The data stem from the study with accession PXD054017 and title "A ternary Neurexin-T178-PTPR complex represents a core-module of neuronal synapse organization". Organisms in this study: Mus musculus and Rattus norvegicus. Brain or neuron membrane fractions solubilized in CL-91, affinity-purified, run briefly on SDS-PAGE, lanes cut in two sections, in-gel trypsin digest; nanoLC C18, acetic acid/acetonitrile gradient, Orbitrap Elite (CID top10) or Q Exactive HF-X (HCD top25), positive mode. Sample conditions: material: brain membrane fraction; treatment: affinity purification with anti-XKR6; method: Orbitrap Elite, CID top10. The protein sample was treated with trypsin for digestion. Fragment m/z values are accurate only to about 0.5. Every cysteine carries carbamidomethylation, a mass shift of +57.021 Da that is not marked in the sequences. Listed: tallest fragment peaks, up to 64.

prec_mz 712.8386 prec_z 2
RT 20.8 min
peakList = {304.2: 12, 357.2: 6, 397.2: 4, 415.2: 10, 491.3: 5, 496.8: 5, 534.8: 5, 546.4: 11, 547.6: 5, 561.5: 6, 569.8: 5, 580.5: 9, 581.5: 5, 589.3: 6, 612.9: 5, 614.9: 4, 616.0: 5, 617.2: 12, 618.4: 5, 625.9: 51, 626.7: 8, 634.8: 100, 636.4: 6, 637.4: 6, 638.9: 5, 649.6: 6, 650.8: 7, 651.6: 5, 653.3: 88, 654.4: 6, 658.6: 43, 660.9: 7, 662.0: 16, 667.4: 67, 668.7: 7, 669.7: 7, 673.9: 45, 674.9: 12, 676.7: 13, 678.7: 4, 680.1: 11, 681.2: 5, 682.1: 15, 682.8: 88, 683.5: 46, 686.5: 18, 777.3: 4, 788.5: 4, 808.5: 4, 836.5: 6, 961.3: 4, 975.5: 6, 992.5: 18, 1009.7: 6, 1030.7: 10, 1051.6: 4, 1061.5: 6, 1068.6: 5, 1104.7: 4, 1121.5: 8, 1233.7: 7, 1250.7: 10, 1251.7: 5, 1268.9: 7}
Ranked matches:
1. RAETACFREER (probable)
Mods: only the fixed ones
Theoretical neutral mass: 1423.6626 Da
Explained intensity: 26%
Bond coverage: 6 of 10
Annotated peaks: 304.2 [y2], 357.2 [b3], 415.2 [y3-18], 534.8 [y8(2+)], 589.3 [y4], 625.9 [b10(2+) or y10-18(2+)], 634.8 [y10(2+)], 836.5 [b7], 975.5 [b8-17], 992.5 [b8], 1068.6 [y8], 1121.5 [b9], 1250.7 [b10], 1251.7 [b10 isotope]